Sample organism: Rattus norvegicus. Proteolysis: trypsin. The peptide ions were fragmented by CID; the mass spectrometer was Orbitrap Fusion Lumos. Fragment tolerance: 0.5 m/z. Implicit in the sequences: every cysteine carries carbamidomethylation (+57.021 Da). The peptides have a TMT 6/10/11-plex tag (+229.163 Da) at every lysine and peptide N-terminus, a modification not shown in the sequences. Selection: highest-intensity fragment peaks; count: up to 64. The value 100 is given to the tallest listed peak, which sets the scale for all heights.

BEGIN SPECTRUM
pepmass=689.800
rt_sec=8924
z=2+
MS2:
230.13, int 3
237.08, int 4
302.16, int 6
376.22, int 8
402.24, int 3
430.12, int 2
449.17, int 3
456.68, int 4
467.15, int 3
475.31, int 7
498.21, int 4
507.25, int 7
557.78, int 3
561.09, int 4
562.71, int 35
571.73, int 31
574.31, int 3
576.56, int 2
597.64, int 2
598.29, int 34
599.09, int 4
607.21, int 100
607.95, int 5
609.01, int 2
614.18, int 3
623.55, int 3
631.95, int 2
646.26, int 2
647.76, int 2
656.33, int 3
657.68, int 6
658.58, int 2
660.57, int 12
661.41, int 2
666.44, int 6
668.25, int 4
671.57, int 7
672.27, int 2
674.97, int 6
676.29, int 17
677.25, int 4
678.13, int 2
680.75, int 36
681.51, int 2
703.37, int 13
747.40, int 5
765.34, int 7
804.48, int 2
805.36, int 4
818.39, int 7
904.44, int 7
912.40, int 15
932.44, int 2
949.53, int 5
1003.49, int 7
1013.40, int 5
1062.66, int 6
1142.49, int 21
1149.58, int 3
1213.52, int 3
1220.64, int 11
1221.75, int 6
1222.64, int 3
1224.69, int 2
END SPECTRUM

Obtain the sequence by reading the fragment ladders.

Precursor m/z = 689.800, charge = 2+, neutral mass = 1377.585 Da.

The y series is read from the C-terminus and starts from water plus a proton (19.018):
y2 237.08: +218.06 = tentatively A + F, or A + M(+15.99), or M + S, order unknown
y4 467.15: +230.07 = tentatively D + D, or E + T, or M + V, order unknown
y5 614.18: +147.03 = perhaps F, or M(+15.99)
y7 818.39: +204.21 = tentatively F + G, or G + M(+15.99), order unknown
y 932.44: +114.05 = perhaps N, or G + G
Taking the last y ion from MH+ leaves 446.15 = tentatively C(+57.02) + G, after taking off the terminal +229.16, order unknown

b series, read from the N-terminus, beginning at a proton (1.007):
b 765.34: +764.33 = a gap (residues unknown)
b 912.40: +147.06 = perhaps F, or M(+15.99)
b 1013.40: +101.00 = T
b 1142.49: +129.09 = E
b 1213.52: +71.03 = A
Last b ion to whole peptide (MH+, less water): 147.06 = F

Putting the steps together: <446.15><114.05><204.21><147.06>TEAF. This is not a full sequence.

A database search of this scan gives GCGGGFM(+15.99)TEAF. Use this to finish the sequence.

446.15 = (+229.16)-GC(+57.02) (calculated 446.215)
114.05 = GG (calculated 114.043)
204.21 = GF (calculated 204.090)
147.06 = M(+15.99) (calculated 147.035)
Total: 1377.590 Da calculated, 1377.585 Da from the precursor.

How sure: 0.99
Peak annotations:
y2	237.08
y4	467.15
y5	614.18
y7	818.39
y9	932.44
b6	765.34
b7	912.40
b8	1013.40
b9	1142.49
b10	1213.52
y4-H2O	449.17
b6-H2O	747.40
parent-H2O^2+	680.75